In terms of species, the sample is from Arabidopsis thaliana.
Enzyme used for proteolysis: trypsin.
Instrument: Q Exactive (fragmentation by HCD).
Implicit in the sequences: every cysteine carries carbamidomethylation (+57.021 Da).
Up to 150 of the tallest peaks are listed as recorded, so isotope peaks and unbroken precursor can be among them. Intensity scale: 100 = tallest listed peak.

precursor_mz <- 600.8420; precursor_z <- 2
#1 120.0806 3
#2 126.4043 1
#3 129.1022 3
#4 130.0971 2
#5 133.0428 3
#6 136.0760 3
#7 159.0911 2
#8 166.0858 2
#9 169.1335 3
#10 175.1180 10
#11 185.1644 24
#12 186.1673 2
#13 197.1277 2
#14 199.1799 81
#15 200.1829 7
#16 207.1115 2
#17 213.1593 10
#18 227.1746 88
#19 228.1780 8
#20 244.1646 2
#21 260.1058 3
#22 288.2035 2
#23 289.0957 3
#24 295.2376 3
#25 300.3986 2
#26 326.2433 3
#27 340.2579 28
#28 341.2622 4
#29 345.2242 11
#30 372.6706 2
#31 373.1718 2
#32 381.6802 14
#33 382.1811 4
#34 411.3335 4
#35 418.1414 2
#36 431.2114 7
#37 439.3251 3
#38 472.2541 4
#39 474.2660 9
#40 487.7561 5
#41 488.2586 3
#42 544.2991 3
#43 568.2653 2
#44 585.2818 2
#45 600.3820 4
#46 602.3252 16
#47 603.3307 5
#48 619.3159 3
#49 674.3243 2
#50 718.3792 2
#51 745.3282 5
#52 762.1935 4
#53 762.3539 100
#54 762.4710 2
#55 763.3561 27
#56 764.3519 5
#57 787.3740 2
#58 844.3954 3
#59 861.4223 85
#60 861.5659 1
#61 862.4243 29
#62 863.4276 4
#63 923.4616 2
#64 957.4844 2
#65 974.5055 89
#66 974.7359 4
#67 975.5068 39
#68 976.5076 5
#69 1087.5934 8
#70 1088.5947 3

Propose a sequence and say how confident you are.
LLLVCQEGLR (confident)

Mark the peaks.
  133.0428 Imm-C(cam)
  175.1180 y1
  185.1644 internal LV-CO
  186.1673 internal LV-CO+i
  199.1799 a2
  200.1829 a2+i
  213.1593 internal LV
  227.1746 b2
  228.1780 b2+i
  260.1058 internal VC
  288.2035 y2
  289.0957 internal CQ
  326.2433 internal LLV
  340.2579 b3
  341.2622 b3+i
  345.2242 y3
  381.6802 y6²⁺
  382.1811 y6²⁺+i
  411.3335 a4
  431.2114 y7²⁺
  439.3251 b4
  474.2660 y4
  487.7561 y8²⁺
  488.2586 y8²⁺+i
  544.2991 y9²⁺
  745.3282 y6-NH3
  762.3539 y6
  763.3561 y6+i
  844.3954 y7-NH3
  861.4223 y7
  862.4243 y7+i
  863.4276 y7+2i
  957.4844 y8-NH3
  974.5055 y8
  975.5068 y8+i
  976.5076 y8+2i
  1087.5934 y9
  1088.5947 y9+i